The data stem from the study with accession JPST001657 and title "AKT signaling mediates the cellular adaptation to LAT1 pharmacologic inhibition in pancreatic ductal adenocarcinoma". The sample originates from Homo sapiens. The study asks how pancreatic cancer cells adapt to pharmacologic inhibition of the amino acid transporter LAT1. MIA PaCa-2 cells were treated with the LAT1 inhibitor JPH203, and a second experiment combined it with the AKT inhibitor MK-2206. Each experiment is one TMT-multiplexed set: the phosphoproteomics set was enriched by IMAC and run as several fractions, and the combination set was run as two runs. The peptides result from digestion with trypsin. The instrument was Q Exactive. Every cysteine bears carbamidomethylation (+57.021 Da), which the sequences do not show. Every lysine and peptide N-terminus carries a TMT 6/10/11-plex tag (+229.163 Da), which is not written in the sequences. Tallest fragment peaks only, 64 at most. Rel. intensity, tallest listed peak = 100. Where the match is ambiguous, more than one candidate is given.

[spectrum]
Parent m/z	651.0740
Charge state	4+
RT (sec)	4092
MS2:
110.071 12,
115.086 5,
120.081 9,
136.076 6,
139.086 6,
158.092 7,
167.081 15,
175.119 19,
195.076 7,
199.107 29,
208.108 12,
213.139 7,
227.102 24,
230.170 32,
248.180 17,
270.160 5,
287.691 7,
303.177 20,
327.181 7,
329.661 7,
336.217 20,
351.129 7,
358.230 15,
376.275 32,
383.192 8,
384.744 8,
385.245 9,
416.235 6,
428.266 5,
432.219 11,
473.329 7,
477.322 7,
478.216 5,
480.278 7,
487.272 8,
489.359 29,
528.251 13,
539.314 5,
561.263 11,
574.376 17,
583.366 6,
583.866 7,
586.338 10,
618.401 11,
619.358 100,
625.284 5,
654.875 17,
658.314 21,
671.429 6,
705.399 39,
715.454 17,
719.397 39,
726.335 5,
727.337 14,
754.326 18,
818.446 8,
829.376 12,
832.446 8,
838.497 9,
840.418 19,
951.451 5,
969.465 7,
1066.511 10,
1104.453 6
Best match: GEAVLRPGLDAEPELS(ph)PEEQR
Estimated probability: 99%
Runners-up: none found
Modified residues: phosphorylation on S16
Molecular formula: C105[13C]4H179N29[15N]O41P
Precursor mass error: -0.7 ppm
Protein: Protein cholesin (CHLSN, Q9BRJ6)
Location: 44-64
Protein's organism: Homo sapiens
Order taken from the database: G1-E2, L5-R6, P7-D10, P13-E14, L15-S16
Peak identities:
| m/z | ion |
|---|---|
| 619.358 | b10 2+ |
| 719.397 | b12 2+ |
| 230.170 | cleaved tag |
| 658.314 | y5 |
| 303.177 | y2 |
| 175.119 | y1 |
| 840.418 | y7-H3PO4 |
| 654.875 | b11 2+ |
| 727.337 | y6-H3PO4 |
| 561.263 | y4 |
| 432.219 | y3 |
| 586.338 | b4 |
| 1066.511 | y9-H3PO4 |
| 838.497 | b6-NH3 |
| 832.446 | b14 2+ |
| 487.272 | b3 |
| 383.192 | int(PGLD) |
| 158.092 | y1-NH3 |
| 329.661 | y5 2+ |
| 969.465 | y8-H3PO4 |
| 416.235 | b2 |
| 428.266 | b6 2+ |